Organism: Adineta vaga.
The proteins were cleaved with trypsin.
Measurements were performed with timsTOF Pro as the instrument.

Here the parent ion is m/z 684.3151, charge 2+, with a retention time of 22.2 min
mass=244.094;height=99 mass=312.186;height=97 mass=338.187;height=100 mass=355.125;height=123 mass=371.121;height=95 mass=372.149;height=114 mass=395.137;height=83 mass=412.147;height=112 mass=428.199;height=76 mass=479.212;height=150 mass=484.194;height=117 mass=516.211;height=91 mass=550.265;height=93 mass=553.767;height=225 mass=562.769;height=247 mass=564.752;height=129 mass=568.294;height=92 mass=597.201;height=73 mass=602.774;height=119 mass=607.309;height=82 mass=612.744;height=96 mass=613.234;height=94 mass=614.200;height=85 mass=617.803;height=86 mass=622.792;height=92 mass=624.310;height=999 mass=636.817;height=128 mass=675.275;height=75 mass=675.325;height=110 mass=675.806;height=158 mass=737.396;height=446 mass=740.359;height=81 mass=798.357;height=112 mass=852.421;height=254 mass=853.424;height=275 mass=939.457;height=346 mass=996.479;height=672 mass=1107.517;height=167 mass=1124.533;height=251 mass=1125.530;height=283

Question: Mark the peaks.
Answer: 338.187 y2+ +YR; 624.310 y5+ +GTQ; 737.396 y6+ +I; 852.421 y7+ +D; 939.457 y8+ +S; 996.479 y9+ +G; 1124.533 y10+ +Q; 562.769 y10++; 244.094 b2+ +DQ; 372.149 b3+ +Q; 516.211 b5+ +GS; 550.265 y4-NH3+; 1107.517 y10-NH3+; 553.767 y10-H2O++; 617.803 y11-H2O++; 355.125 b3-NH3+; 412.147 b4-NH3+; 614.200 b6-NH3+; 675.806 prec-NH3++; 853.424 y7+ M+1; 1125.530 y10+ M+1

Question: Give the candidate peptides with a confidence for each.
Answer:
- DQQGSDIGTQYR	near certain